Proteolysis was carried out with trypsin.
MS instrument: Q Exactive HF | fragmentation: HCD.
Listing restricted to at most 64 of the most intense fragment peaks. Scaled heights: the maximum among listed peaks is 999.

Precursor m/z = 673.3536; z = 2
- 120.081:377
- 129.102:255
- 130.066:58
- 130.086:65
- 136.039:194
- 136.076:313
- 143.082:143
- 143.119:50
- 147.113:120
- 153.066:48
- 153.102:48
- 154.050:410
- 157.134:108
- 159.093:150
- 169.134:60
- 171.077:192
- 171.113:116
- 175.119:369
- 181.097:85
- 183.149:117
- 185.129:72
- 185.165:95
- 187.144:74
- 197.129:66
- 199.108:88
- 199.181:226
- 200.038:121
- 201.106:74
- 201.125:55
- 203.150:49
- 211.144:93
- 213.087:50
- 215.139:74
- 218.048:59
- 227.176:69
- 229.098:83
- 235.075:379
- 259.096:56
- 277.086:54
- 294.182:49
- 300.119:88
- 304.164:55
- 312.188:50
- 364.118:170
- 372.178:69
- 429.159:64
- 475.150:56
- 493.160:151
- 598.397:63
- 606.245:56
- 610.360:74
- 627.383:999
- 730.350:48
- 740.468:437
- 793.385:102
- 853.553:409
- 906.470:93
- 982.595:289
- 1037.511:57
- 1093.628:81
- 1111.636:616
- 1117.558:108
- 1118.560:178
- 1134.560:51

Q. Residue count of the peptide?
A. 11 residues.

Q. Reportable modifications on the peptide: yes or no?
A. Yes, modified as follows: oxidation on M2.

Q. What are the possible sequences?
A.
1. SM[Oxidation]EELLPIIER (prob. 0.99)

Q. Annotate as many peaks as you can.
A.
* 627.383 = y5
* 1111.636 = y9
* 740.468 = y6
* 853.553 = y7
* 235.075 = b2
* 175.119 = y1
* 982.595 = y8
* 199.181 = int. LL-CO
* 171.077 = b2-CH4SO
* 364.118 = b3
* 493.160 = b4
* 183.149 = int. LP-CO
* 211.144 = int. LP
* 300.119 = b3-CH4SO
* 1093.628 = y9-H2O
* 610.360 = y5-NH3
* 372.178 = int. EEL
* 227.176 = int. LL
* 429.159 = b4-CH4SO
* 475.150 = b4-H2O
* 606.245 = b5
* 304.164 = y2
* 277.086 = int. M[Oxidation]E

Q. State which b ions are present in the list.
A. b2, b3, b4 and b5.

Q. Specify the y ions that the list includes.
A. y1, y2, y5, y6, y7, y8 and y9.

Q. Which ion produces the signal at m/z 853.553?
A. m/z 853.553 = y7; the last 7 residues (LLPIIER), charge 1+.

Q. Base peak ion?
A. Peak m/z 627.383 -> y5: the last 5 residues (PIIER), charge 1+.